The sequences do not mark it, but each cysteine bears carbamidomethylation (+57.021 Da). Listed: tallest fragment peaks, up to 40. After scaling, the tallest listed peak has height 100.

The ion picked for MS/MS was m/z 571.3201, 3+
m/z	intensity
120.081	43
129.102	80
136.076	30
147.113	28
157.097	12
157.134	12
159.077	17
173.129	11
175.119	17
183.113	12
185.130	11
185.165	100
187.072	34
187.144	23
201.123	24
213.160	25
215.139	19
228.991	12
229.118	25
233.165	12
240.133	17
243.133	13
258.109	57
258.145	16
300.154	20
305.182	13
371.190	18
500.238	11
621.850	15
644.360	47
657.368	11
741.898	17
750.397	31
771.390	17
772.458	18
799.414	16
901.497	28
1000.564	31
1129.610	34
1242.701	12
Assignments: 147.11 y1, 305.18 y3, 644.36 y6, 772.46 y7, 901.50 y8, 1000.56 y9, 1129.61 y10, 1242.70 y11, 621.85 y11^2+, 657.37 y12^2+, 750.40 y14^2+, 213.16 b2, 129.10 y1-H2O, 201.12 y2-NH3, 185.17 a2, 157.13 int(AL-CO), 159.08 int(SA), 185.13 int(AL), 187.07 int(DA), 215.14 int(LE-CO), 229.12 int(LD), 240.13 int(EK-H2O), 243.13 int(LE), 258.11 int(DAA), 258.15 int(EK), 300.15 int(LDA), 371.19 int(LDAA)
Sequence: VLDAALEVEKPEISAK - 0.99
Modifications: none
Calculated monoisotopic mass: 1710.9404 Da
Precursor mass error: -1.1 ppm
Backbone bonds with an ion: 10 of 15
Neutral mass: 1710.938 Da

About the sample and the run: Protease for the digest: trypsin. MS2 spectra: HCD, acquired on Orbitrap Exploris 480.